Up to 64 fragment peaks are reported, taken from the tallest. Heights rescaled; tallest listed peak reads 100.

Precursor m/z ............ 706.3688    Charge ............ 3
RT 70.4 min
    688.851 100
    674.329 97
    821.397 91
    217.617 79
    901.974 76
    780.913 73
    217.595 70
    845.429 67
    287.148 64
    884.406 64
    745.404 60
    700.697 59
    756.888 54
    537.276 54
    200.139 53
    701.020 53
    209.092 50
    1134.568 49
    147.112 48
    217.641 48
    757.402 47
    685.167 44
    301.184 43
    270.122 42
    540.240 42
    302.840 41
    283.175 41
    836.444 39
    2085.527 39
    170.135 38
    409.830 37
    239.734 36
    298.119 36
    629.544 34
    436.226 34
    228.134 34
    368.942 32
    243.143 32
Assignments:
- y3 +FNR, 436.23
- y4 +T, 537.28
- y5 +H, 674.33
- y6 +F, 821.40
- y9 +EAL, 1134.57
- y12++ +GGK, 688.85
- y13++ +L, 745.40
- y14++ +A, 780.91
- y15++ +E, 845.43
- y16++ +L, 901.97
- b2-NH3, 298.12
- b4-NH3, 540.24
- a2, 287.15
- parent-NH3+++, 700.70
- internal LGG, 228.13
- internal GGK, 243.14
Likeliest peptide: QWLEALGGKEALFHTFNR, probability 99%
Modified residues: none
Elemental formula: C98H145N27O26
Monoisotopic mass: 2116.0854 Da
Mass error: -0.4 ppm
Explained intensity: 48%
Bonds covered: 10 of 17
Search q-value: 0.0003
From protein: Rho GTPase-activating protein 10 (Arhgap10, Q6Y5D8)
Residues: 362-379
Taxon: Mus musculus
Measured neutral mass: 2116.085 Da
Order taken from the database: Q1-W2, G7-K9, E10-L12, F16-R18

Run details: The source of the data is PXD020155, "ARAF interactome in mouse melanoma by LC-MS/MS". The specimen is from Mus musculus. The sample: strain: NRAS-mutated mouse melanoma cells; material: cultured melanoma cells; medium: HAM F-12 with 10% fetal bovine serum; extract: anti-ARAF immunoprecipitation, on-bead tryptic digest. Digestion protease: trypsin. The mass spectrometer used was Q Exactive HF-X, with HCD as the fragmentation method.